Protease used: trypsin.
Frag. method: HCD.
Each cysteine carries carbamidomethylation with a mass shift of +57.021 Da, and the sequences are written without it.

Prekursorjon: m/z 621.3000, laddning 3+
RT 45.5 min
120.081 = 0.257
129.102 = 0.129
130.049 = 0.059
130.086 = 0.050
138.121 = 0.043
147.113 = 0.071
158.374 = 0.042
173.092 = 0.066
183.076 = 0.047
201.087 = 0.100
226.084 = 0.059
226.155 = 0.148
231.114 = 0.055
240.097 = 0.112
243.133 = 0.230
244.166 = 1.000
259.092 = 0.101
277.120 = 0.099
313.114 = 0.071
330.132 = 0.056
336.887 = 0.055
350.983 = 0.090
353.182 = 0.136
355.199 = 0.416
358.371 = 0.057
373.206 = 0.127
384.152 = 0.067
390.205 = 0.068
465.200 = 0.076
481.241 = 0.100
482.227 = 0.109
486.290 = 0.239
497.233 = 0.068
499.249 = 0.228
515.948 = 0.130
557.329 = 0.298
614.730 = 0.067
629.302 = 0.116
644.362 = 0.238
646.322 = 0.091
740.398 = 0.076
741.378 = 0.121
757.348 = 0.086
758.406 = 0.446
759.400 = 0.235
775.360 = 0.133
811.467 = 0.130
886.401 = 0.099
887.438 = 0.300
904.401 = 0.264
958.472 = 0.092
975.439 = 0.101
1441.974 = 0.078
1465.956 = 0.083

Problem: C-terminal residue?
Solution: Lysine, i.e. K.

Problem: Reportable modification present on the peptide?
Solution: None to report.

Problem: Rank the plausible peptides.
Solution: QQLEFEEAENSALEPK
Confidence: 0.99

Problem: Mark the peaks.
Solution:
m/z 120.081: immonium F
m/z 129.102: y1-H2O
m/z 130.086: y1-NH3
m/z 147.113: y1
m/z 173.092: int. EA-CO
m/z 183.076: int. EA-H2O
m/z 201.087: int. EA
m/z 226.155: y2-H2O
m/z 240.097: b2-NH3
m/z 243.133: int. LE
m/z 244.166: y2
m/z 259.092: int. EE
m/z 277.120: int. EF
m/z 353.182: b3-NH3
m/z 355.199: y3-H2O
m/z 373.206: y3
m/z 481.241: b4-H2O
m/z 482.227: b4-NH3
m/z 486.290: y4
m/z 499.249: b4
m/z 557.329: y5
m/z 629.302: b5-NH3
m/z 644.362: y6
m/z 646.322: b5
m/z 740.398: y7-H2O
m/z 741.378: y7-NH3
m/z 757.348: b6-H2O
m/z 758.406: y7
m/z 775.360: b6
m/z 886.401: b7-H2O
m/z 887.438: y8
m/z 904.401: b7
m/z 958.472: y9
m/z 975.439: b8

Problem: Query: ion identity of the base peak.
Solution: m/z 244.166 is due to y2, that is, the last 2 residues (PK), charge 1+.

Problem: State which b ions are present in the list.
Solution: b4, b5, b6, b7 and b8.